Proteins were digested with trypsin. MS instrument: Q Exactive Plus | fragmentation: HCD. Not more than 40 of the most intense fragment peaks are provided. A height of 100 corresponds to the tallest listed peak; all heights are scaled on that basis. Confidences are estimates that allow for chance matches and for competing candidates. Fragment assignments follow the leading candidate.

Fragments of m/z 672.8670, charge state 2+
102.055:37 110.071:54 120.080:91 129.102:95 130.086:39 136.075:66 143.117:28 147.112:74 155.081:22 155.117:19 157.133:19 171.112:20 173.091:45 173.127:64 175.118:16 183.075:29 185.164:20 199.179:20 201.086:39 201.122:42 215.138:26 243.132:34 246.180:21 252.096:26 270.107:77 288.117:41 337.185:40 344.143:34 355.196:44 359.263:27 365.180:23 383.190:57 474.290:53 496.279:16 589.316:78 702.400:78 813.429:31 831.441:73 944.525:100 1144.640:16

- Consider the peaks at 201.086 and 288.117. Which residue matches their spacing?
  Difference 87.031, in line with serine (S) (residue mass 87.032).

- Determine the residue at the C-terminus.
  Lysine, K.

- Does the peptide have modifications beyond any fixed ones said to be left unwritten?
  Yes. Modification entry: deamidation on N8.

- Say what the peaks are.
  147.112: y1
246.180: y2
359.263: y3
474.290: y4
589.316: y5
702.400: y6
831.441: y7
944.525: y8
1144.640: y10
201.086: b2
288.117: b3
129.102: y1-H2O
130.086: y1-NH3
813.429: y7-H2O
183.075: b2-H2O
270.107: b3-H2O
383.190: b4-H2O
496.279: b5-H2O
102.055: a1
173.091: a2
173.127: internal-SI-CO
201.122: internal-SI
215.138: internal-LE-CO
243.132: internal-LE
344.143: internal-LN(deam)D

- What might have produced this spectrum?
  EASILELN(deam)DLVK, near certain, 99%

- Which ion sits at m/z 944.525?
  The identity of the m/z 944.525 peak is y8: the last 8 residues (LELNDLVK), charge 1+.

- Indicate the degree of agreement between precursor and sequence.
  Expected m/z 672.8665; deviation +0.8 ppm.

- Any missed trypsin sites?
  No, none.

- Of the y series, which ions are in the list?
  y1, y2, y3, y4, y5, y6, y7, y8 and y10.